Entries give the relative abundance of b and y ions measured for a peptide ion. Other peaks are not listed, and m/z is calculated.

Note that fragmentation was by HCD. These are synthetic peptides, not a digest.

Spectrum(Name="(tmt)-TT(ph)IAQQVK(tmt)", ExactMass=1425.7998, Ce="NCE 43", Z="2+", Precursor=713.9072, peak_list={331.218: (360, "b1"), 376.276: (1000, "y1"), 475.344: (460, "y2"), 512.232: (50, "b2"), 603.403: (260, "y3"), 731.461: (170, "y4"), 802.498: (330, "y5"), 915.582: (130, "y6")})

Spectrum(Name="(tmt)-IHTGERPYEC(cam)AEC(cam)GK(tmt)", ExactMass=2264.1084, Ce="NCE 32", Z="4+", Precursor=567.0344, peak_list={217.152: (20, "y2²⁺"), 240.660: (50, "b2²⁺"), 291.184: (40, "b3²⁺"), 297.168: (240, "y3²⁺"), 343.254: (70, "b1"), 361.689: (10, "y4²⁺"), 376.276: (190, "y1"), 384.216: (20, "b5²⁺"), 433.297: (1000, "y2"), 438.233: (60, "b9³⁺"), 462.267: (50, "b6²⁺"), 480.313: (80, "b2"), 491.577: (200, "b10³⁺"), 515.256: (30, "b11³⁺"), 558.270: (60, "b12³⁺"), 592.325: (70, "b8²⁺"), 593.328: (890, "y3"), 656.846: (420, "b9²⁺"), 722.370: (240, "y4"), 736.861: (500, "b10²⁺"), 772.380: (570, "b11²⁺"), 793.408: (40, "y5"), 836.901: (510, "b12²⁺"), 842.885: (20, "y12²⁺"), 893.409: (20, "y13²⁺")})

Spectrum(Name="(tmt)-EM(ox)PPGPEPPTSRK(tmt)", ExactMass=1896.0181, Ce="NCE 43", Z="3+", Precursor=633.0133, peak_list={266.692: (10, "y2²⁺"), 310.208: (20, "y3²⁺"), 359.213: (410, "b1"), 376.276: (140, "y1"), 409.258: (70, "y5²⁺"), 457.785: (1000, "y6²⁺"), 506.248: (150, "b2"), 570.832: (50, "y8²⁺"), 599.343: (50, "y9²⁺"), 647.869: (140, "y10²⁺"), 696.396: (150, "y11²⁺"), 817.509: (50, "y5"), 914.562: (130, "y6"), 983.471: (20, "b7"), 1140.657: (20, "y8"), 1197.679: (20, "y9"), 1294.732: (40, "y10")})